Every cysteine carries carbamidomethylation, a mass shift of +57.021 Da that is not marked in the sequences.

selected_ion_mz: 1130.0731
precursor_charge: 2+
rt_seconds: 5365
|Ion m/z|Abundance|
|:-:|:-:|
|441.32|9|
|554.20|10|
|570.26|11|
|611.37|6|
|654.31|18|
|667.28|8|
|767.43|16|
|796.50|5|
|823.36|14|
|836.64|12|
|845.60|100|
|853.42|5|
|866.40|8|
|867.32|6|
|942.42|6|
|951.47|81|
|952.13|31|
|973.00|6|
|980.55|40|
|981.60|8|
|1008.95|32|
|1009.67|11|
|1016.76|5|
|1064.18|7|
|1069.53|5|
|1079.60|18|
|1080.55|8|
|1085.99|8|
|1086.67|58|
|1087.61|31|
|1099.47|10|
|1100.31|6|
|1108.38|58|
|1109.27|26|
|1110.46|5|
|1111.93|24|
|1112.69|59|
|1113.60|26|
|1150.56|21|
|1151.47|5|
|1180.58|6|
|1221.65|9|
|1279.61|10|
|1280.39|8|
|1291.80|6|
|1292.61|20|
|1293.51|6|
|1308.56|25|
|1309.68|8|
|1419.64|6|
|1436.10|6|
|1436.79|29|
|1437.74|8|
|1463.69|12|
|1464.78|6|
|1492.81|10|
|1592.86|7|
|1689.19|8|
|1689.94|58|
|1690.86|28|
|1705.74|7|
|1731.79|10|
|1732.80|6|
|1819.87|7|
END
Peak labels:
  570.26 b5
  611.37 y11(2+)
  654.31 y5
  667.28 b6
  767.43 y6
  823.36 b8
  836.64 y16-18(2+)
  845.60 y16(2+)
  866.40 y7
  867.32 y7 isotope
  951.47 b9
  980.55 y8
  981.60 y8 isotope
  1008.95 y19(2+)
  1079.60 y9
  1080.55 y9 isotope
  1150.56 y10
  1151.47 y10 isotope
  1180.58 b12
  1221.65 y11
  1279.61 b13
  1291.80 y12-17
  1436.79 y13
  1437.74 y13 isotope
  1492.81 b15
  1592.86 y15
  1689.94 y16
  1690.86 y16 isotope
Shortlist:
* LEDPDPGVQSAAVNVICELAR[Label:13C(6)] (prob. 0.99)
Modified residues: a heavy SILAC label on R21 | Molecular formula: C89[13C]6H157N27O34S | Calculated monoisotopic mass: 2258.1308 Da | Mass error: +0.4 ppm | Explained intensity: 52% | Backbone bonds with an ion: 12 of 20

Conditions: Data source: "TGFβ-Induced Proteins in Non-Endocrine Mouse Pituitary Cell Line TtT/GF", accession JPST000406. Organism: Mus musculus. Conditions of this sample: strain: TtT/GF; material: cultured cells; silac mix: vehicle (light) and SB431542 TGFβ receptor I inhibitor (heavy); fraction: fraction 1. The proteins were cleaved with trypsin. The mass spectrometer used for acquisition was LTQ Orbitrap. Fragments were measured at unit resolution, so match them within 0.5 m/z.